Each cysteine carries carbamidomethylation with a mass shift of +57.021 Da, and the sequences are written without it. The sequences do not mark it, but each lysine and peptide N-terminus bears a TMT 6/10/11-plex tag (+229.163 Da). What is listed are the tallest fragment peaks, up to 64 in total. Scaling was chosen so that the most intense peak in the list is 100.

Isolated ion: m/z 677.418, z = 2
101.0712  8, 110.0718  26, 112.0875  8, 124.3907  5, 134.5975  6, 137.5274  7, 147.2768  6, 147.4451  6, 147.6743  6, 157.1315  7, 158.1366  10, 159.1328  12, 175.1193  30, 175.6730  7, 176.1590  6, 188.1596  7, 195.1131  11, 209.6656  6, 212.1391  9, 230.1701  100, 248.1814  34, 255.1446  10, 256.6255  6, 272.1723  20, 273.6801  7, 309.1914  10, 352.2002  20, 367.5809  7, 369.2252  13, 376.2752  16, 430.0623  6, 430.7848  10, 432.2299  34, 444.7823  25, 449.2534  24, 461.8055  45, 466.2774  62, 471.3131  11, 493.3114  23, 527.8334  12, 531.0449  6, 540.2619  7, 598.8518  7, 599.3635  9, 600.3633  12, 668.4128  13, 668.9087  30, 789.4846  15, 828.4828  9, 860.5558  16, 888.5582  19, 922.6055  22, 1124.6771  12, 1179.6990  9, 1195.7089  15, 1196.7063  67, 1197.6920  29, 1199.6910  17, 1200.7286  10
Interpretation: SDKVPPPR 0.98
Bond coverage: 6 of 7; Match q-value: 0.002; Protein's organism: Canis lupus; Measured neutral mass: 1352.821 Da; Order not shown by the fragments: S1-D2
Peak assignments: 112.0875 Imm-R-NH3, 175.1193 y1, 195.1131 internal PP, 230.1701 tag ion, 255.1446 y2-NH3, 272.1723 y2, 352.2002 y3-NH3, 369.2252 y3, 432.2299 b2, 444.7823 b4 2+, 449.2534 y4-NH3, 461.8055 y6 2+, 466.2774 y4, 493.3114 b5 2+, 668.4128 parent-H2O 2+, 668.9087 parent-NH3 2+, 789.4846 b3, 888.5582 b4, 922.6055 y6

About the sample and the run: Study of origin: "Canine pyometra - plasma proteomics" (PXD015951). The sample comes from Canis lupus familiaris. Plasma proteome profiles of dogs with pyometra, a uterine inflammatory disease from secondary bacterial infection, were compared with clinically healthy dogs. Six healthy and six affected bitches were analysed with TMT sixplex labelling, with a pooled internal standard in each set. Sample conditions: material: blood plasma. Protease for the digest: trypsin. The data come from Q Exactive Plus.